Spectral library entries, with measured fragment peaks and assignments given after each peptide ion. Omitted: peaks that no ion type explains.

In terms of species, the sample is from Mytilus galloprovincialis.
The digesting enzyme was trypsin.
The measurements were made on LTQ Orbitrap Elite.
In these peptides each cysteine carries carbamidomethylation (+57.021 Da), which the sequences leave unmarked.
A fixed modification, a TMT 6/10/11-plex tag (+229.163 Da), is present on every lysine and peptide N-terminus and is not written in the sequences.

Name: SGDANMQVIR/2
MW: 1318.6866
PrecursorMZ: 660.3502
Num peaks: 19
101.071 6 immonium Q
104.053 16 immonium M
158.093 10 y1-17
175.119 46 y1
230.170 88 whole tag
271.177 11 y2-17
317.204 9 b1
489.251 31 b3
560.287 15 b4
646.333 9 a5
646.374 8 y5
674.331 100 b5
777.376 12 a6
805.371 40 b6
831.451 84 y7
905.434 21 a7
933.431 61 b7
1003.499 27 y9
1032.499 15 b8
Conf.: very strong

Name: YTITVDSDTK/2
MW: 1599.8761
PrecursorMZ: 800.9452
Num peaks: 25
136.075 4 immonium Y
230.170 100 whole tag
365.239 13 a1
376.276 22 y1
393.234 25 b1
466.285 5 a2
476.271 4 b2-18
477.324 37 y2
494.281 35 b2
579.367 4 a3
589.352 5 b3-18
592.350 9 y3
607.364 14 b3
679.379 17 y4
680.419 4 a4
690.399 4 b4-18
708.413 25 b4
789.467 7 b5-18
794.409 21 y5
807.479 4 b5
922.508 24 b6
994.527 26 y7
1107.604 7 y8
1124.567 19 b8
1208.649 6 y9
Conf.: very strong

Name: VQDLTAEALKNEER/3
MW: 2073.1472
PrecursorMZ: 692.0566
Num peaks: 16
175.119 44 y1
230.170 100 whole tag
301.243 31 a1
304.162 32 y2
329.238 28 b1
457.295 12 b2
572.324 94 b3
685.406 24 b4
786.451 32 b5
857.489 23 b6
986.528 28 b7
1057.569 23 b8
1088.619 27 y7
1288.700 65 y9
1389.746 41 y10
1502.814 24 y11
Conf.: very strong

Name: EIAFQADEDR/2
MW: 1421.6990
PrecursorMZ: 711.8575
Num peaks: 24
101.071 10 immonium Q
120.081 37 immonium F
158.092 22 y1-17
175.119 100 y1
230.171 68 whole tag
273.120 17 y2-17
290.146 45 y2
315.129 6 internal-QAD
331.218 45 a1
347.171 10 internal-AFQ
359.213 61 b1
419.189 60 y3
444.302 15 a2
472.299 33 b2
515.340 10 a3
534.219 9 y4
543.334 83 b3
690.404 33 b4
818.463 19 b5
880.378 22 y7
889.494 10 b6
951.419 42 y8
1004.521 30 b7
1064.502 65 y9
Conf.: very strong

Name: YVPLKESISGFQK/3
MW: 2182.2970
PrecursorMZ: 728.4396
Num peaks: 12
230.170 83 whole tag
365.239 27 a1
376.276 19 y1
393.233 100 b1
464.308 14 a2
492.301 65 b2
504.337 15 y2
708.422 13 y4
795.452 55 y5
908.541 11 y6
995.572 16 y7
1124.615 19 y8
Conf.: very strong

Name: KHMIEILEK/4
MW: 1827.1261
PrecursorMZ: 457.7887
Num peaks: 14
102.055 5 immonium E
104.053 5 immonium M
110.071 11 immonium H
230.170 35 whole tag
359.253 2 y1-17
376.276 61 y1
484.809 4 b4^2+
487.308 9 y6^2+
505.318 100 y2
587.427 4 b1
618.403 27 y3
724.482 3 b2
860.526 4 y5
1097.654 18 b5
Conf.: very strong